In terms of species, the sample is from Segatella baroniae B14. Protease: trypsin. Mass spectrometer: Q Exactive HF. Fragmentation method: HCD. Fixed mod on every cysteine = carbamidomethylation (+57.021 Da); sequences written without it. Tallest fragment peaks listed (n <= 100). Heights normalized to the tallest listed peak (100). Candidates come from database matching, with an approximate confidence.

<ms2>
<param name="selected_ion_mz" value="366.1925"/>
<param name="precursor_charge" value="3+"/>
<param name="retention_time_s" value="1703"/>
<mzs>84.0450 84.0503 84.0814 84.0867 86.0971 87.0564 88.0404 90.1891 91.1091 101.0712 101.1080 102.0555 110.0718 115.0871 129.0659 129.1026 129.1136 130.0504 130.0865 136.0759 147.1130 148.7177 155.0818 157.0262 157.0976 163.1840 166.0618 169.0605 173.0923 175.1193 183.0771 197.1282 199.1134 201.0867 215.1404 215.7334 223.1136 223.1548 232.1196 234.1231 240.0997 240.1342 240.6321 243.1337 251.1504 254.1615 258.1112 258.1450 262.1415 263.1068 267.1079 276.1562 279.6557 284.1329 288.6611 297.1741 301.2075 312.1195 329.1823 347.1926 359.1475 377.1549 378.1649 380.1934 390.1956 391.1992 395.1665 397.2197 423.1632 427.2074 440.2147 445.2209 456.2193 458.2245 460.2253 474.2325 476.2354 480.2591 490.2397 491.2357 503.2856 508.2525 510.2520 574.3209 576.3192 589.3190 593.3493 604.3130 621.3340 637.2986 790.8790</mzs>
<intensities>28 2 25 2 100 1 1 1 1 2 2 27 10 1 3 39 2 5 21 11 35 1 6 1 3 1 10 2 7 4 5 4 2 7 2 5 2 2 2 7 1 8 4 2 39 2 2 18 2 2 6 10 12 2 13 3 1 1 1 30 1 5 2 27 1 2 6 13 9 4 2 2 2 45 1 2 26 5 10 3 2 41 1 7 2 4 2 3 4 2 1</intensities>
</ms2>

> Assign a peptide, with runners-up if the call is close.
IHEQIEAEK
Posterior probability: 99%

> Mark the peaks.
immonium E-H2O = 84.0450; immonium K-NH3 = 84.0814; immonium L/I = 86.0971; immonium Q = 101.0712; immonium K = 101.1080; immonium E = 102.0555; immonium H = 110.0718; y1-H2O = 129.1026; y1-NH3 = 130.0865; y1 = 147.1130; int(EA-CO) = 173.0923; int(EA-H2O) = 183.0771; int(EA) = 201.0867; int(IE-CO) = 215.1404; a2 = 223.1548; int(EQ-H2O) = 240.0997; int(IE) = 243.1337; b2 = 251.1504; int(EQ) = 258.1112; y2-H2O = 258.1450; int(HE) = 267.1079; y2 = 276.1562; y3-H2O = 329.1823; y3 = 347.1926; int(HEQ-H2O) = 377.1549; b3 = 380.1934; int(HEQ) = 395.1665; y4-H2O = 458.2245; y4 = 476.2354; a4 = 480.2591; b4-H2O = 490.2397; b4 = 508.2525; y5 = 589.3190; b5-NH3 = 604.3130; b5 = 621.3340

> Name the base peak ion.
m/z 86.0971 is labelled immonium L/I, which refers to the immonium ion of leucine or isoleucine.

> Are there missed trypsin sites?
No site was missed.